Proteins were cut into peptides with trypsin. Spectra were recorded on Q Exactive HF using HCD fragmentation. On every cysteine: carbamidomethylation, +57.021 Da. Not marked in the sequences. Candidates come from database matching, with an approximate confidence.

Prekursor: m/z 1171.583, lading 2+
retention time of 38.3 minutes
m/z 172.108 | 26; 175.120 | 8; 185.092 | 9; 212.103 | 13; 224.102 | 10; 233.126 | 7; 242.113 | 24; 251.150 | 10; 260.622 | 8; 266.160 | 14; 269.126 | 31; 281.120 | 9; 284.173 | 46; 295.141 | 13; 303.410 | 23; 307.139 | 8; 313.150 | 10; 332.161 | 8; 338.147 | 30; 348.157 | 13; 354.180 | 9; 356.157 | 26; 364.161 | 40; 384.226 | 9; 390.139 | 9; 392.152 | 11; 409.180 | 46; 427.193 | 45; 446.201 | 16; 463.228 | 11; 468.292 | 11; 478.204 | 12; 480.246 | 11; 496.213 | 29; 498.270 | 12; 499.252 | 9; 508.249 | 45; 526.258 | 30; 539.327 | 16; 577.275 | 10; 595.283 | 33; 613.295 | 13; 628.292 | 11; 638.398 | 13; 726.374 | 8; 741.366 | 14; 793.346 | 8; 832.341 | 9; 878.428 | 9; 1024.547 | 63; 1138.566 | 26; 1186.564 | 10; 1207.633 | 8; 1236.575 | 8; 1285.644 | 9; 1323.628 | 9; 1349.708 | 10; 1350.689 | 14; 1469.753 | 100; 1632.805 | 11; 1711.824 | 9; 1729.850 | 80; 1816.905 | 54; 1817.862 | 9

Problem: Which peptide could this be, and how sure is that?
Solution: {"GGPGSAVSPYPSFNPSSDVAALHK": "very strong, 99%"}

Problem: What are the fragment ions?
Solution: 185.092 = int SP; 212.103 = b3; 224.102 = int PGS-H2O; 242.113 = int PGS; 251.150 = int LH; 266.160 = y2-H2O; 269.126 = b4; 284.173 = y2; 313.150 = int PGSA; 332.161 = int PSF; 338.147 = b5-H2O; 348.157 = int SPY; 356.157 = b5; 409.180 = b6-H2O; 427.193 = b6; 446.201 = int PSFN; 468.292 = y4; 498.270 = a7; 499.252 = int PGSAVS; 508.249 = b7-H2O; 526.258 = b7; 539.327 = y5; 595.283 = b8-H2O; 613.295 = b8; 638.398 = y6; 726.374 = y14-H2O(2+); 1024.547 = y10; 1138.566 = y11; 1186.564 = b13-H2O; 1285.644 = y12; 1469.753 = y14; 1632.805 = y15; 1711.824 = y16-H2O; 1729.850 = y16; 1816.905 = y17

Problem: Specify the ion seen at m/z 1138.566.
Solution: The peak at m/z 1138.566 comes from y11, that is, the last 11 residues (NPSSDVAALHK), charge 1+.

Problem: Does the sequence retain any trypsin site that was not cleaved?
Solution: Missed sites: 0.